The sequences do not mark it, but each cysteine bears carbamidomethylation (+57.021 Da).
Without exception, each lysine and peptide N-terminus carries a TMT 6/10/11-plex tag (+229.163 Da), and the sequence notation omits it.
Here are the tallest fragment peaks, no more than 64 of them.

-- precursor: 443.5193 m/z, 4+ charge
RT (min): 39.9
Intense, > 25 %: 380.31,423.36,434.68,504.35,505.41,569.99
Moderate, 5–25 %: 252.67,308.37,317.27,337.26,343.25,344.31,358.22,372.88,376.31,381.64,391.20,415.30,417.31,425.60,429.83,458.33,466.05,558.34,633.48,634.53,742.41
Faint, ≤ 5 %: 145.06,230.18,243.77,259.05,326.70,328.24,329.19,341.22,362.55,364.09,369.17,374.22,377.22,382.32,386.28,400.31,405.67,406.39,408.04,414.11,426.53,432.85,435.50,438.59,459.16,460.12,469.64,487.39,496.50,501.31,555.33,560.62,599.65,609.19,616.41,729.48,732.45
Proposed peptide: VEPPKEEQK, 0.99
PTMs: only the fixed ones
Intensity explained: 33%
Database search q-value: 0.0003
Protein's organism: Homo sapiens
Neutral mass: 1770.048 Da
Peak assignments: 376.31 y_1, 504.35 y_2, 252.67 y_2++, 633.48 y_3, 329.19 b_1, 458.33 b_2, 555.33 b_3, 505.41 b_5++, 569.99 b_6++, 634.53 b_7++, 377.22 y_1 13C, 459.16 b_2 13C

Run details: The sample under study is from Homo sapiens. Sample details: fraction: 18. The peptides result from digestion with trypsin. Fragmentation: CID; instrument: Orbitrap Fusion Lumos. Fragments were measured at unit resolution, so match them within 0.5 m/z.